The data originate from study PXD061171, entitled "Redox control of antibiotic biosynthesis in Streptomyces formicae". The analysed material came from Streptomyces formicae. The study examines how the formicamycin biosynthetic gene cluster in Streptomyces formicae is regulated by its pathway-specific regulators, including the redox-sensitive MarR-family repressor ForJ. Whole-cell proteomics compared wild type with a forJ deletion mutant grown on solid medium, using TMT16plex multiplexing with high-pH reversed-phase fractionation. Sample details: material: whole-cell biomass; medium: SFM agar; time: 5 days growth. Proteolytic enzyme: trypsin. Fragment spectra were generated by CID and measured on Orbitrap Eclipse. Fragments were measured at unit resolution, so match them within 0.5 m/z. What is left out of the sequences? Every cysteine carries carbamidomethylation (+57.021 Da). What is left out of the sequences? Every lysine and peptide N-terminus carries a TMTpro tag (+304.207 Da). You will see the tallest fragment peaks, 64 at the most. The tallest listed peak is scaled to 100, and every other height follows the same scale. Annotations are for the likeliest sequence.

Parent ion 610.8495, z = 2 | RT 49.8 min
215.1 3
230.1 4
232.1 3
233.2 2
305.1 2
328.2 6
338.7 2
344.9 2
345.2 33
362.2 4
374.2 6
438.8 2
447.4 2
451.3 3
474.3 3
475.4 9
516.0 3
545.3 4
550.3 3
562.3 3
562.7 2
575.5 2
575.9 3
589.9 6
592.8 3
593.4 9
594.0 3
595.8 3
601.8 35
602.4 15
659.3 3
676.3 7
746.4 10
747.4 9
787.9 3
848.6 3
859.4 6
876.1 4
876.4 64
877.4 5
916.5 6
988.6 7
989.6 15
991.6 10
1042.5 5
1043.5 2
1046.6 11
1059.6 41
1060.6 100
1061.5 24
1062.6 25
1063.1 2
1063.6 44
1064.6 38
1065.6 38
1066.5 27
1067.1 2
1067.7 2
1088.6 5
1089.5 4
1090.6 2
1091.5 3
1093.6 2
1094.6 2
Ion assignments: {"232.1": "y_2 +GR", "345.2": "y_3 +I", "474.3": "y_4 +E", "545.3": "y_5 +A", "746.4": "y_7 +SN", "362.2": "b_1 +G", "475.4": "b_2 +L", "562.3": "b_3 +S", "676.3": "b_4 +N", "747.4": "b_5 +A", "876.4": "b_6 +E", "989.6": "b_7 +I", "1046.6": "b_8 +G", "215.1": "y_2-NH3", "328.2": "y_3-NH3", "447.4": "a_2", "601.8": "precursor-H2O^2", "877.4": "b_6 iso1"}
Candidate: GLSNAEIGR, very high
Modified residues: only the fixed ones; Chemical formula: C45[13C]7H90N14[15N]2O17; Theoretical neutral mass: 1219.6845 Da; Precursor mass error: -0.1 ppm; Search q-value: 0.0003; Measured neutral mass: 1219.684 Da